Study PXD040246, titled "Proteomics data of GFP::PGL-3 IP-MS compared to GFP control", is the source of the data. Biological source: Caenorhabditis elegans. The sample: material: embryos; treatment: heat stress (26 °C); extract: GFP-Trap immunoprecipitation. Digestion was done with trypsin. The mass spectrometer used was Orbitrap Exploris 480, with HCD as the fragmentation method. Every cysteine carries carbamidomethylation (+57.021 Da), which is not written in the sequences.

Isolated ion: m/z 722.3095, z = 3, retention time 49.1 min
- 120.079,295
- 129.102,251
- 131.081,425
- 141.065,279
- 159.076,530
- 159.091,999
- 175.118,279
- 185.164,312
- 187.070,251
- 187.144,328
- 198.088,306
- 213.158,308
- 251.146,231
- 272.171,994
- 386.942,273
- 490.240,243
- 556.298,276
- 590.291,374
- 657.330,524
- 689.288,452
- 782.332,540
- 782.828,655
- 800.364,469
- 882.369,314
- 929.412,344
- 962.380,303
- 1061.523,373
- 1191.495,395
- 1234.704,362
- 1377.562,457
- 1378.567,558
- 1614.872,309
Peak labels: 175.118 = y1 +R, 272.171 = y2 +P, 556.298 = y4 +FH, 800.364 = y6 +DE, 929.412 = y7 +E, 1191.495 = y9 +DF, 1377.562 = y11 +GE, 689.288 = y11^2, 782.332 = y12^2 +W, 882.369 = y14^2 +SI, 159.076 = b2 +GT, 141.065 = b2-H2O, 198.088 = b3-H2O, 131.081 = a2, 187.070 = internal GE, 120.079 = imm F, 159.091 = imm W, 782.828 = y12^2+i, 1378.567 = y11+i
Best hit: GTGGESIWGEDFEDEFHPR
Probability: 99%
PTMs: none | Formula: C95H129N25O34 | Theoretical neutral mass: 2163.9134 Da | Mass error: -3.1 ppm | Share of listed intensity explained: 68% | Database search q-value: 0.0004 | Species: Caenorhabditis elegans | Order taken from the database: G1-T2, G3-E5, S6-I7, G9-E10, D11-F12, D14-E15, F16-H17